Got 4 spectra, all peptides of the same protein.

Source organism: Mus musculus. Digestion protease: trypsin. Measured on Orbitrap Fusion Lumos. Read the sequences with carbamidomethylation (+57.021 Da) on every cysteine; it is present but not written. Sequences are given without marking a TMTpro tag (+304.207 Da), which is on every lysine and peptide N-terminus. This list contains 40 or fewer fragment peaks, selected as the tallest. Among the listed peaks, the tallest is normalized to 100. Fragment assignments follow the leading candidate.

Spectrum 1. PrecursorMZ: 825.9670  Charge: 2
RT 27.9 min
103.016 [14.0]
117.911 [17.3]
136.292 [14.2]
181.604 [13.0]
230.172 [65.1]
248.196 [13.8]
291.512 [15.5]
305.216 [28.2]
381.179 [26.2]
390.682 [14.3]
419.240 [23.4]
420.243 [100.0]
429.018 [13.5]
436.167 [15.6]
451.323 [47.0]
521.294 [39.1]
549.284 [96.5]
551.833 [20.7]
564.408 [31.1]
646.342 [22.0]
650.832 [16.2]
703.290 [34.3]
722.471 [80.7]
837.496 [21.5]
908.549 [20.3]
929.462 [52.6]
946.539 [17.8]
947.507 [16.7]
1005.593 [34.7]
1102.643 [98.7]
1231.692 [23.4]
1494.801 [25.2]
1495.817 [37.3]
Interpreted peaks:
- y1+, 451.323
- y2+, 564.408
- y4+, 722.471
- y5+, 837.496
- y6+, 908.549
- y7+, 1005.593
- y8+, 1102.643
- y8++, 551.833
- y9+, 1231.692
- b1+, 420.243
- b2+, 549.284
- b3+, 646.342
- b6+, 929.462
- a2+, 521.294
- internal-PPAD, 381.179
- cleaved tag, 305.216
Call: DEPPADGTLK (99%)

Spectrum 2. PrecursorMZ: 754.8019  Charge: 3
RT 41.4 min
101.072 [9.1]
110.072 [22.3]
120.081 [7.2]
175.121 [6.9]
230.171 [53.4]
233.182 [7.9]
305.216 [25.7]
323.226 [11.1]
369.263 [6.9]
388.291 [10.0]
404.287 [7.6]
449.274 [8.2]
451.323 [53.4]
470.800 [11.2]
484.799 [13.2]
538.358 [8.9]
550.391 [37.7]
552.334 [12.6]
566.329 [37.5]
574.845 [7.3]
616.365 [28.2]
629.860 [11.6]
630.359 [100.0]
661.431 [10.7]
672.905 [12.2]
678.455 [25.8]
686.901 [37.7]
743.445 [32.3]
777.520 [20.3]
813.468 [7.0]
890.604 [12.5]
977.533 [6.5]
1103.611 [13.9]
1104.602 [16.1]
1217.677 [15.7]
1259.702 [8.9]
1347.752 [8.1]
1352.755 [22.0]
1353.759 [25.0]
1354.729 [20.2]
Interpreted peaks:
- y1+, 451.323
- y2+, 550.391
- y3+, 678.455
- y4+, 777.520
- y5+, 890.604
- b1++, 369.263
- b2++, 449.274
- b3++, 484.799
- b4++, 566.329
- b5+, 1259.702
- b5++, 630.359
- b6++, 686.901
- b7++, 743.445
- y3-NH3+, 661.431
- imm Q, 101.072
- cleaved tag, 305.216
Call: KCAYQILVQVK (99%)

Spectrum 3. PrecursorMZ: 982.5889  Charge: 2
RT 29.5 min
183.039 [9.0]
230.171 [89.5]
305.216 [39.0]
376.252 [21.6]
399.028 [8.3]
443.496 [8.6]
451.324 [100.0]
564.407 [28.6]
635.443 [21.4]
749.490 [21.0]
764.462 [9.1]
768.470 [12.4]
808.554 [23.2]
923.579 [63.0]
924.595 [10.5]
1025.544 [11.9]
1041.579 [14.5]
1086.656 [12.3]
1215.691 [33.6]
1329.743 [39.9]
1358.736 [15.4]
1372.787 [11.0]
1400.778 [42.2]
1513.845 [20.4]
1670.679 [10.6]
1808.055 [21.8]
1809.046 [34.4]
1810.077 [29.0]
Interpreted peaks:
- y1+, 451.324
- y2+, 564.407
- y3+, 635.443
- y4+, 749.490
- y6+, 1041.579
- b1+, 376.252
- b2+, 808.554
- b3+, 923.579
- b4+, 1086.656
- b5+, 1215.691
- b6+, 1329.743
- b7+, 1400.778
- b8+, 1513.845
- cleaved tag, 305.216
Call: AKDYENAIK (99%)

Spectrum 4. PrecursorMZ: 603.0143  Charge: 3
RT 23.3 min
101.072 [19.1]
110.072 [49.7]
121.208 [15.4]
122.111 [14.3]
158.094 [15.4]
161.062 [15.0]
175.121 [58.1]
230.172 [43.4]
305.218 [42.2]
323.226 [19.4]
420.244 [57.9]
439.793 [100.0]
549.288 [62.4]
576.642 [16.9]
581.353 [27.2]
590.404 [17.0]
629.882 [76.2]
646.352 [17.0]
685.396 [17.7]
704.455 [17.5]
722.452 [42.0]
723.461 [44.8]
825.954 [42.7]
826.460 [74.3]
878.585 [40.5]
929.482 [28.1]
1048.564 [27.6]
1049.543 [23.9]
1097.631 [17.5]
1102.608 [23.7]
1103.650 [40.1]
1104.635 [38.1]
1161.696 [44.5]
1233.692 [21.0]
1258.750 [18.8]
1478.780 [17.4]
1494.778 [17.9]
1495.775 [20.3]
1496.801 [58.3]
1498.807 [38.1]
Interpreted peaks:
- y1+, 175.121
- y5+, 878.585
- y5++, 439.793
- y8+, 1161.696
- y8++, 581.353
- y9+, 1258.750
- y9++, 629.882
- b1+, 420.244
- b2+, 549.288
- y1-NH3+, 158.094
- y2-NH3+, 590.404
- y10-H2O++, 685.396
- cleaved tag, 305.218
Call: DEPPADGTLKR (99%)

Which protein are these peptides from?
Serine/threonine-protein phosphatase 5 (Ppp5c, Q60676).

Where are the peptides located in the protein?
DEPPADGTLK (17-26), DEPPADGTLKR (17-27), AKDYENAIK (41-49), KCAYQILVQVK (207-217).

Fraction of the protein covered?
They cover 6% of the protein, 31 of its 499 residues.